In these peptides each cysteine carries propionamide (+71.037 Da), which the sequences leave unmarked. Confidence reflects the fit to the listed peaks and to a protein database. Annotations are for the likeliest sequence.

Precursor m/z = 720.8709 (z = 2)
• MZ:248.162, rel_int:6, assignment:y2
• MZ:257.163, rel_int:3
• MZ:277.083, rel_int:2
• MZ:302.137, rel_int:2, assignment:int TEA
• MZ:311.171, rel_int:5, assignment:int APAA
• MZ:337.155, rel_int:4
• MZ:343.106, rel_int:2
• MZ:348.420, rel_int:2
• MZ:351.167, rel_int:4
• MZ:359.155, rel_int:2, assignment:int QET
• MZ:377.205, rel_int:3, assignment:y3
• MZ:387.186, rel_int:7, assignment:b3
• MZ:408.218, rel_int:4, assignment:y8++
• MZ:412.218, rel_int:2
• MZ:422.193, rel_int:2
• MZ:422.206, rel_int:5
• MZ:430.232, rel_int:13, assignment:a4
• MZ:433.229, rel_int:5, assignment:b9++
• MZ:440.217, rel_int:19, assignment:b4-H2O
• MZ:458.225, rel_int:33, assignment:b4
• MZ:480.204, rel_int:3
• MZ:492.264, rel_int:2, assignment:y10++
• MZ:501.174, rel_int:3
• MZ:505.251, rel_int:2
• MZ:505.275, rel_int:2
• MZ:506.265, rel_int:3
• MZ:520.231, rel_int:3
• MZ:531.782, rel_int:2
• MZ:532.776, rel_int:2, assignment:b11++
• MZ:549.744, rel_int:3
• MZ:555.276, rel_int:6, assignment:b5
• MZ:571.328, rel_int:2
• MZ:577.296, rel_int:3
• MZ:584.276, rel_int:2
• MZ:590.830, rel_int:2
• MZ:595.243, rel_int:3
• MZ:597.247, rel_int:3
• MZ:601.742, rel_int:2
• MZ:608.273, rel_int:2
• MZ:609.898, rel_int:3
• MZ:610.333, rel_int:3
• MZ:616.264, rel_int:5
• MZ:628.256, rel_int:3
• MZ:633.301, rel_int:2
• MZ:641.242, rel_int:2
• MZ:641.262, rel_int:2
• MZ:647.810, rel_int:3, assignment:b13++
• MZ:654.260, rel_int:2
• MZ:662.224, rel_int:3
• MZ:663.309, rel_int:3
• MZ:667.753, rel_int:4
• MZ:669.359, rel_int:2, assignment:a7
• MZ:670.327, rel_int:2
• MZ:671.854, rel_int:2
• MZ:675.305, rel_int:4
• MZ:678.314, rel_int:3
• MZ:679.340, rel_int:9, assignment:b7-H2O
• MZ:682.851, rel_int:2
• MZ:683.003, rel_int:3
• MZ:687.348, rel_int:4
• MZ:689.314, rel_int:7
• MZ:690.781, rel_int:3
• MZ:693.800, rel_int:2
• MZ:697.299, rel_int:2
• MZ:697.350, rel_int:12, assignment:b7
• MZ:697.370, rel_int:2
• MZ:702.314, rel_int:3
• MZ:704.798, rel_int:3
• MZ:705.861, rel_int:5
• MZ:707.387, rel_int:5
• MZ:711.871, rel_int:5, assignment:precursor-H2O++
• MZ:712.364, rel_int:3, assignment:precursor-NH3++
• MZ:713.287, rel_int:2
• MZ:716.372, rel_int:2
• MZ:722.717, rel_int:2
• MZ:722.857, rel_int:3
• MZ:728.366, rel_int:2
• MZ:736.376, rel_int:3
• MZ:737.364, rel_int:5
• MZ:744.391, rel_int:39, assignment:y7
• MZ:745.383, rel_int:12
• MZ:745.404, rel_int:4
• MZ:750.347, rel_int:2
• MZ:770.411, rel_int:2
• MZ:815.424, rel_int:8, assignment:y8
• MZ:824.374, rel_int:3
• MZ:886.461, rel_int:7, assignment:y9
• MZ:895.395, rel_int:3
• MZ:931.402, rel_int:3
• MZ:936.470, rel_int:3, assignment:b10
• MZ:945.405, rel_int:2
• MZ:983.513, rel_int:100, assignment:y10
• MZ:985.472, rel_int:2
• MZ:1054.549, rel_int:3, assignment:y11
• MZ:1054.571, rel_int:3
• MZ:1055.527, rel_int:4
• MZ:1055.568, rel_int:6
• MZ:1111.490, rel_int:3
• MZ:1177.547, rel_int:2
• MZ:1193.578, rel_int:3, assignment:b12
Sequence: K(+27.99)TEAPAAPAAQETK
Confidence in the match: 50%
Runners-up: KT(+27.99)EAPAAPAAQETK [15%]; (+27.99)-KTEAPAAPAAQETK [15%]
The site of the modification is ambiguous.
Observed mass: 1439.727 Da

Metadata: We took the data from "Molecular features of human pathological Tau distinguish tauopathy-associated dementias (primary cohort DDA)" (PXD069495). The biological source of the sample is Homo sapiens. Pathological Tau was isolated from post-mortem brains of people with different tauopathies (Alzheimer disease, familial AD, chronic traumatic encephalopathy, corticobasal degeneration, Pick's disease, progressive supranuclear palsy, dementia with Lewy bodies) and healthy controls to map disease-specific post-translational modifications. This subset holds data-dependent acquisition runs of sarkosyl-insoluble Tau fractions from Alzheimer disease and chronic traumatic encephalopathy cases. Conditions of this sample: material: cerebral cortex; clinical group: chronic traumatic encephalopathy; extract: sarkosyl-insoluble fraction. Digested with trypsin. Instrument for these spectra: timsTOF Pro.